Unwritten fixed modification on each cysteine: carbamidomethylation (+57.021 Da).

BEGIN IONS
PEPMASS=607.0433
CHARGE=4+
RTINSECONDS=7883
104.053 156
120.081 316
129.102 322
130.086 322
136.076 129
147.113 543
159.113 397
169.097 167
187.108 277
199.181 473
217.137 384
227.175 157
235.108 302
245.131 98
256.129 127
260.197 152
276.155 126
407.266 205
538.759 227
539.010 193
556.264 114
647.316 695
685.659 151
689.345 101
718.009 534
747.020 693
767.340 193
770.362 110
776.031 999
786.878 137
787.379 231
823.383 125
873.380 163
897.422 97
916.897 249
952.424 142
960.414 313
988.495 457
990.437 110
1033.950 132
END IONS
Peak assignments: y1 = 147.113; y2 = 260.197; y3 = 407.266; y15+++ = 647.316; y16+++ = 685.659; y17+++ = 718.009; y17++++ = 538.759; y18+++ = 747.020; y19+++ = 776.031; b2 = 187.108; y1-H2O = 129.102; y1-NH3 = 130.086; b2-H2O = 169.097; b3-H2O = 256.129; a2 = 159.113; M immonium = 104.053; F immonium = 120.081; Y immonium = 136.076; y17++++ M+1 = 539.010
Best match: VSSPDYPERNRENVMEDFLK
How sure: fairly high, 90%
Other candidates: none
Modifications: none | Precursor error: +2.5 ppm | Protein's organism: Homo sapiens | Measured neutral mass: 2424.144 Da | Residues whose order the peaks leave open: Y6-D17

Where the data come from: organism=Homo sapiens. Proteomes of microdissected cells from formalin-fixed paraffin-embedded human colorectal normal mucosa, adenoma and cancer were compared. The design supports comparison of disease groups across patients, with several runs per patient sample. Experimental condition: material: colorectal tissue, microdissected cells (FFPE); clinical group: cancer. Digestion: trypsin. The fragments were produced by HCD.